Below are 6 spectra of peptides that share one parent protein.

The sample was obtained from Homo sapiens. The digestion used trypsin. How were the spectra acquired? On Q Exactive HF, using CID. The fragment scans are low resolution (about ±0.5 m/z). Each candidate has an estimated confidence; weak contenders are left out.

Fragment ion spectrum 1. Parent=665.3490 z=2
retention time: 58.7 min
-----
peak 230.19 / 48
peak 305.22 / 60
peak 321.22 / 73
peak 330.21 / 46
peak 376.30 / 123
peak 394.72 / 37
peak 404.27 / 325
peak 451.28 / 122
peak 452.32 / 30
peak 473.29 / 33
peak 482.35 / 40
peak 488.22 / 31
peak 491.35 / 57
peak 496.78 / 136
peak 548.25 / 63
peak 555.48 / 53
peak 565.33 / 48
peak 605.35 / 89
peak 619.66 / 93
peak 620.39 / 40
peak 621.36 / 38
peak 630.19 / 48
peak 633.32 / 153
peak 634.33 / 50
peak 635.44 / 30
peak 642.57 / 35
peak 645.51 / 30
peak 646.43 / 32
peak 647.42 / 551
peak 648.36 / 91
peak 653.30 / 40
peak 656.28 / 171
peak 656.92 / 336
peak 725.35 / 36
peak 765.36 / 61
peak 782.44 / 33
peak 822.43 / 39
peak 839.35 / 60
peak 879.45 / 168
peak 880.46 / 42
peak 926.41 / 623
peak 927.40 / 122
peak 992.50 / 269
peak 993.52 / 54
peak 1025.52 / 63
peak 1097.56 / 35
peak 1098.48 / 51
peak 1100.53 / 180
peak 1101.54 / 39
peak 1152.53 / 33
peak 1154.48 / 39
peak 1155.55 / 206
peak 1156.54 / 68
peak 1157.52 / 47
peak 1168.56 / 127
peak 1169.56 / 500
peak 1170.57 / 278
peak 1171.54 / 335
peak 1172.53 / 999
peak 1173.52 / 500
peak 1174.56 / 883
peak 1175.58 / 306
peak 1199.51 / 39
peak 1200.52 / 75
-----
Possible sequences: {"[+304.2071]-VSNC[+57.0215]NLYR": 0.99}
Ions assigned: 321.22 y2-17, 376.30 a1, 404.27 b1, 451.28 y3, 452.32 y3 isotope, 473.29 b2-18, 491.35 b2, 548.25 y4-17, 565.33 y4, 605.35 b3, 656.28 precursor-18^2+, 725.35 y5, 765.36 b4, 822.43 y6-17, 839.35 y6, 879.45 b5, 880.46 b5 isotope, 926.41 y7, 927.40 y7 isotope, 992.50 b6, 993.52 b6 isotope, 1155.55 b7, 1156.54 b7 isotope

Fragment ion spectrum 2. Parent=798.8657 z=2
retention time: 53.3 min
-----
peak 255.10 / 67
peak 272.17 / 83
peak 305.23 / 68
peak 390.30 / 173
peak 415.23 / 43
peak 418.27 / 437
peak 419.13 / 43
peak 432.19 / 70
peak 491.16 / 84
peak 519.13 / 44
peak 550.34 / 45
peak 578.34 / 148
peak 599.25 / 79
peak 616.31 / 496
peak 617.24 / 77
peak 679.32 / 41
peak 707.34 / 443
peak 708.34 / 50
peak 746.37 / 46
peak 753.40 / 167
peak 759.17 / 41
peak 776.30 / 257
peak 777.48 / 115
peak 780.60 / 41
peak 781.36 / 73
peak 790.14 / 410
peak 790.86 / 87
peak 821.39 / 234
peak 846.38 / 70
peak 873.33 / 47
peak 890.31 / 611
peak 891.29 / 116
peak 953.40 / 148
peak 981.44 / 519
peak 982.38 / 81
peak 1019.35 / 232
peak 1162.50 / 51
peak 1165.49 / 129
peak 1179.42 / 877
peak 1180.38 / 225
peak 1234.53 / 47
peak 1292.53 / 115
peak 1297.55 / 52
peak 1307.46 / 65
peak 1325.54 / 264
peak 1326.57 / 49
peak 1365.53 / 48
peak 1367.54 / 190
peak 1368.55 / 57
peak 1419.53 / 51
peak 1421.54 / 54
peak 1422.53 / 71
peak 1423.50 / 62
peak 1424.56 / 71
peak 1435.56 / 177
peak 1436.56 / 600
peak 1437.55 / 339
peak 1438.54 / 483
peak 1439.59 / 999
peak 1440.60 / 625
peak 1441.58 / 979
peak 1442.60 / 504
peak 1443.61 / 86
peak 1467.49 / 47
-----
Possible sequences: {"[+304.2071]-LC[+57.0215]ENC[+57.0215]PSC[+57.0215]PR": 0.99}
Ions assigned: 255.10 y2-17, 272.17 y2, 390.30 a1, 415.23 y3-17, 418.27 b1, 419.13 b1 isotope, 432.19 y3, 519.13 y4, 550.34 a2, 578.34 b2, 599.25 y5-17, 616.31 y5, 617.24 y5 isotope, 679.32 a3, 707.34 b3, 708.34 b3 isotope, 776.30 y6, 777.48 y6 isotope, 790.14 precursor-18^2+, 821.39 b4, 873.33 y7-17, 890.31 y7, 891.29 y7 isotope, 953.40 a5, 981.44 b5, 982.38 b5 isotope, 1019.35 y8, 1162.50 y9-17, 1165.49 b7, 1179.42 y9, 1180.38 y9 isotope, 1297.55 a8, 1307.46 b8-18, 1325.54 b8, 1326.57 b8 isotope, 1422.53 b9, 1423.50 b9 isotope

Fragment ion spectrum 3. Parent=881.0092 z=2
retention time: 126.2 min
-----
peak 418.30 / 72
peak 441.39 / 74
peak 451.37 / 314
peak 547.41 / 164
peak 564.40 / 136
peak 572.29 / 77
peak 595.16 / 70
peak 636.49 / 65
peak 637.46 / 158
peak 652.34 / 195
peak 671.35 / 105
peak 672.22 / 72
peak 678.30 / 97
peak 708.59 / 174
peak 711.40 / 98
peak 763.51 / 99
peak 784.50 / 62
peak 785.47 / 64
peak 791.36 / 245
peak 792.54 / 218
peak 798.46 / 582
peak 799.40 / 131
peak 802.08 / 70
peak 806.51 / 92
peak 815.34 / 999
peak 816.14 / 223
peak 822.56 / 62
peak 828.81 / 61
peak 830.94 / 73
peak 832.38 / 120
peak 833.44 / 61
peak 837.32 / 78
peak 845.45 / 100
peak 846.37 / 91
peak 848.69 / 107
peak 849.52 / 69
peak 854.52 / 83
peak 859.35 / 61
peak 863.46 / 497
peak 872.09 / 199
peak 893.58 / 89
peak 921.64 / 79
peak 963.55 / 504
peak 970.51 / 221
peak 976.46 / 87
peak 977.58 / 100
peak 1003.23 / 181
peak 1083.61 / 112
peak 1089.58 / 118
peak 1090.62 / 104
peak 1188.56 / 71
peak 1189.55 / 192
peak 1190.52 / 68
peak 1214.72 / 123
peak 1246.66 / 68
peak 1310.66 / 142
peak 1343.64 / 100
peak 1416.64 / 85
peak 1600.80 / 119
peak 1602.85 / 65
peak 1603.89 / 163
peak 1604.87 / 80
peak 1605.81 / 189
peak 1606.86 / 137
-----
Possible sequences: {"[+304.2071]-LEMLGDSFLK[+304.2071]": 0.99}
Ions assigned: 418.30 b1, 451.37 y1, 547.41 b2 or y2-17, 564.40 y2, 678.30 b3, 711.40 y3, 763.51 a4, 791.36 b4, 798.46 y4, 799.40 y4 isotope, 872.09 precursor-18^2+, 963.55 b6, 970.51 y6, 1083.61 y7, 1214.72 y8, 1310.66 b9, 1343.64 y9

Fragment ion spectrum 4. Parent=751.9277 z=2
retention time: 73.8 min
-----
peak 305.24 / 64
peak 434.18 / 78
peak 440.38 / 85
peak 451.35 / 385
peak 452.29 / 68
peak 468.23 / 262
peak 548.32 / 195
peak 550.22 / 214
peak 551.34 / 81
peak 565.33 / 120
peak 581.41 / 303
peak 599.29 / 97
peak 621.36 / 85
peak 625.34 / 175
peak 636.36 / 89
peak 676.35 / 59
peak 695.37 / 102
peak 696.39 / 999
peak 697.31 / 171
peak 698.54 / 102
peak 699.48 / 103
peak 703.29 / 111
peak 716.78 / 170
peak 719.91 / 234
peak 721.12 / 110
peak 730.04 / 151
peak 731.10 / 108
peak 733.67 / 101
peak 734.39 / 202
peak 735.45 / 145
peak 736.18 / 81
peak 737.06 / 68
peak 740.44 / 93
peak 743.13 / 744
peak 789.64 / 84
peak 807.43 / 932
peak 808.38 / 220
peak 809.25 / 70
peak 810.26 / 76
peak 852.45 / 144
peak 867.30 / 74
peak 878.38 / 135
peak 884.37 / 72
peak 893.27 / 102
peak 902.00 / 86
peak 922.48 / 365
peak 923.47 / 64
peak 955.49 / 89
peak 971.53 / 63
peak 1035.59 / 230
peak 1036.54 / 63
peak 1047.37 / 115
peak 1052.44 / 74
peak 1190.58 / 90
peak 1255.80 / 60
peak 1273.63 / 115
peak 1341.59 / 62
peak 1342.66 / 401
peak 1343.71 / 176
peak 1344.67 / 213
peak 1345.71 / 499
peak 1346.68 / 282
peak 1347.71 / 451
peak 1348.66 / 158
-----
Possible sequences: {"[+304.2071]-YLDGNANK[+304.2071]": 0.98}
Ions assigned: 440.38 a1, 451.35 y1, 452.29 y1 isotope, 468.23 b1, 548.32 y2-17, 565.33 y2, 581.41 b2, 636.36 y3, 696.39 b3, 697.31 b3 isotope, 743.13 precursor-18^2+, 807.43 y5, 808.38 y5 isotope, 867.30 b5, 922.48 y6, 923.47 y6 isotope, 1035.59 y7, 1036.54 y7 isotope, 1052.44 b7

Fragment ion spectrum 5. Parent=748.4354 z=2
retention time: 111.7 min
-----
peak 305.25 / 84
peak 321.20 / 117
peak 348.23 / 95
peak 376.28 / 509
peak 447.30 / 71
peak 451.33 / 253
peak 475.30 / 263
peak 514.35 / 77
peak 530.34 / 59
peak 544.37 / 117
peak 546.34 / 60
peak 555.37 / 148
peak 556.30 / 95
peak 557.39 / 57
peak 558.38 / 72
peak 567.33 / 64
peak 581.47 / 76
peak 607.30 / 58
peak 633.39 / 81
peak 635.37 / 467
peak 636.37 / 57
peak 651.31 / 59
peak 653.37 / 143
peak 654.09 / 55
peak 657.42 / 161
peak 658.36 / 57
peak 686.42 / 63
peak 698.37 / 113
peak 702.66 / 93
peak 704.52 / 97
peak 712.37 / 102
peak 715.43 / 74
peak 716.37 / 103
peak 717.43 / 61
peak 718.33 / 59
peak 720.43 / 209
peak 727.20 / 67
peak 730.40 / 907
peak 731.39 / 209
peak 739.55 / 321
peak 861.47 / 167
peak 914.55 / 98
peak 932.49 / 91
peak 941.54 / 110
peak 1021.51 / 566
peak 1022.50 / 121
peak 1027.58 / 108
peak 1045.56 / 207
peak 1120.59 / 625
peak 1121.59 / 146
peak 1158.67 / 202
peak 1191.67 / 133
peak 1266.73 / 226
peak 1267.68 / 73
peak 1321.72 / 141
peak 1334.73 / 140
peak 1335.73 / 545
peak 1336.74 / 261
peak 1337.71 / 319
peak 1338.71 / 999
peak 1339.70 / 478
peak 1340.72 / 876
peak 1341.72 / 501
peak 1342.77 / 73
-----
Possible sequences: {"[+304.2071]-AVC[+57.0215]LPSILYR": 0.99}
Ions assigned: 321.20 y2-17, 348.23 a1, 376.28 b1, 447.30 a2, 451.33 y3, 475.30 b2, 546.34 y4-18, 607.30 a3, 633.39 y5-18, 635.37 b3, 636.37 b3 isotope, 651.31 y5, 720.43 a4, 730.40 b4-18, 739.55 precursor-18^2+, 861.47 y7, 914.55 b6-18, 932.49 b6, 1021.51 y8, 1022.50 y8 isotope, 1027.58 b7-18, 1045.56 b7, 1120.59 y9, 1121.59 y9 isotope, 1158.67 b8, 1321.72 b9

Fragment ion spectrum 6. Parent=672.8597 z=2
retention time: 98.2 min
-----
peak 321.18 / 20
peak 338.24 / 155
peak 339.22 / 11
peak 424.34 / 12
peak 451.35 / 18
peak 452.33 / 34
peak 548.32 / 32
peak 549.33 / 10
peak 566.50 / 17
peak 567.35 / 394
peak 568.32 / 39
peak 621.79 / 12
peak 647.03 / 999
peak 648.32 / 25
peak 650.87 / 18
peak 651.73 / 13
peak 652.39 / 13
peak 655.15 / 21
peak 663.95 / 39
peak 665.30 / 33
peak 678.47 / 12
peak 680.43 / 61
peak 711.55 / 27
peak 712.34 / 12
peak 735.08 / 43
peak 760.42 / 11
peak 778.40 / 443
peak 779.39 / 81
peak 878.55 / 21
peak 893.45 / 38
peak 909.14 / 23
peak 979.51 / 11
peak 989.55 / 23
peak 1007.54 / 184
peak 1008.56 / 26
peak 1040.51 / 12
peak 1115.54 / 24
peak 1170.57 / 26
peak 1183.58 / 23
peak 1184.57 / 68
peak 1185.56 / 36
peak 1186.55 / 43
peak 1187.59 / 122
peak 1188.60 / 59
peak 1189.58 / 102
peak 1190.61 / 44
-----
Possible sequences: {"[+304.2071]-FDLPTEYR": 0.99}
Ions assigned: 321.18 y2-17, 338.24 y2, 424.34 a1, 452.33 b1, 567.35 b2, 648.32 y5-17, 652.39 a3, 663.95 precursor-18^2+, 665.30 y5, 680.43 b3, 778.40 y6, 779.39 y6 isotope, 878.55 b5, 893.45 y7, 989.55 b6-18, 1007.54 b6, 1008.56 b6 isotope, 1170.57 b7

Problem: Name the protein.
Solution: Endoribonuclease Dicer (DICER1, Q9UPY3).